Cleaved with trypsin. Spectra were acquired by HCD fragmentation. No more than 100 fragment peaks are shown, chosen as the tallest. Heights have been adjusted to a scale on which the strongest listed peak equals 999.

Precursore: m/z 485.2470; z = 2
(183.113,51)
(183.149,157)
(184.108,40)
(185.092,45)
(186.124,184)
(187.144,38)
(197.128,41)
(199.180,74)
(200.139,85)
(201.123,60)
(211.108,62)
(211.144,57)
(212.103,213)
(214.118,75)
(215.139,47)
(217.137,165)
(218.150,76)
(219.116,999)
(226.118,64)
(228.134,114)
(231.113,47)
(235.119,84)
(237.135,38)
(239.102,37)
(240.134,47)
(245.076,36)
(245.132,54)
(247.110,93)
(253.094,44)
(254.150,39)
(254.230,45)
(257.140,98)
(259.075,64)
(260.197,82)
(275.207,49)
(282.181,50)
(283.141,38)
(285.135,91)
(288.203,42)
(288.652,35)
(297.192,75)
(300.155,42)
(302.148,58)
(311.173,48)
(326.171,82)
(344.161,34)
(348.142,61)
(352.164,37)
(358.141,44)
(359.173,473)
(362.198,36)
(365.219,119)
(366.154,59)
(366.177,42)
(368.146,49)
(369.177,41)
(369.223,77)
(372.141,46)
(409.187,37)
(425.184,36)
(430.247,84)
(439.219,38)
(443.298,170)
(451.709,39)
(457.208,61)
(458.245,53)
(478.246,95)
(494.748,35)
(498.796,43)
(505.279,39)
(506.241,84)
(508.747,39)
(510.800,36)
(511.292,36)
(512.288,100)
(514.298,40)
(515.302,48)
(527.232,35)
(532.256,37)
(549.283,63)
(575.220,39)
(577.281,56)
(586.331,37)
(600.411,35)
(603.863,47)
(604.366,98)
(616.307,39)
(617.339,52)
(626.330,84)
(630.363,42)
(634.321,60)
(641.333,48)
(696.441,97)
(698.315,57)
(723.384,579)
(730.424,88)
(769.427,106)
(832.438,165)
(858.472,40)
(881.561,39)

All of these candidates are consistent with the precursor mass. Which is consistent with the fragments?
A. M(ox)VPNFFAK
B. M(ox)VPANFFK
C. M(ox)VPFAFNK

Choose A, M(ox)VPNFFAK. In terms of matched b and y ions, the counts are 8 for A, 5 for B and 6 for C.

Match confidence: 0.99
Peak labels: y(2) at 218.150, y(3) at 365.219, y(4) at 512.288, y(5) at 626.330, y(6) at 723.384, y(6)(2+) at 362.198, b(2) at 247.110, b(3) at 344.161, y(2)-H2O at 200.139, y(2)-NH3 at 201.123, b(2)-CH4SO at 183.113, a(2) at 219.116, internal VPN at 311.173, internal PNF at 359.173, internal NFF at 409.187, internal PNFF at 506.241, internal PNFFA at 577.281